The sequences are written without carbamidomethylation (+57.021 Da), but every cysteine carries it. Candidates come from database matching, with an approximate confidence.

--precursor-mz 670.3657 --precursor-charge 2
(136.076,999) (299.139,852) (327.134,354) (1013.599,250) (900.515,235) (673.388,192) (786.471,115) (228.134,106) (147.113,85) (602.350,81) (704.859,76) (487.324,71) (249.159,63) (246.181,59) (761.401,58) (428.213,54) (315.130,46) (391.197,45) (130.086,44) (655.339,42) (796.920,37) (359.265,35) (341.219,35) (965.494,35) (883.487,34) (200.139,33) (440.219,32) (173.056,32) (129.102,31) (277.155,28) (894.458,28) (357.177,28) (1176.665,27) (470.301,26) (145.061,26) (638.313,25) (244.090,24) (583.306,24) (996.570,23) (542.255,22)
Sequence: YYLNLADQLVK (confident)
Mods: none
Elemental formula: C63H98N14O18
Calculated monoisotopic mass: 1338.7184 Da
Mass error: -1.1 ppm
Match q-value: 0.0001
Protein match: Pyruvate carboxylase 1 (pyc-1, O17732)
Species: Caenorhabditis elegans
Order taken from the database: none
Annotated peaks: 147.11 = y1 +K | 246.18 = y2 +V | 359.27 = y3 +L | 487.32 = y4 +Q | 602.35 = y5 +D | 673.39 = y6 +A | 786.47 = y7 +L | 900.52 = y8 +N | 1013.60 = y9 +L | 1176.67 = y10 +Y | 327.13 = b2 +YY | 440.22 = b3 +L | 129.10 = y1-H2O | 130.09 = y1-NH3 | 470.30 = y4-NH3 | 883.49 = y8-NH3 | 996.57 = y9-NH3 | 299.14 = a2 | 200.14 = internal-LN-CO | 228.13 = internal-LN | 249.16 = internal-YL-CO | 277.16 = internal-YL | 315.13 = internal-ADQ | 341.22 = internal-LNL | 357.18 = internal-DQL | 391.20 = internal-YLN | 428.21 = internal-LADQ | 136.08 = Y immonium

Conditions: The material is from Caenorhabditis elegans. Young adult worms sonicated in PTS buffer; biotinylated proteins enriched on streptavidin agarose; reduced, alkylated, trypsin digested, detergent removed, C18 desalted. The sample: material: whole animals, neuronal proteins labelled by TurboID; genotype: pkc-1(nj3) loss of function; pan-neuronal TurboID; time: young adult; extract: streptavidin-enriched proteins, total peptides. Proteins were cut into peptides with trypsin. Peptides were fragmented with HCD and the spectra were recorded on Q Exactive HF.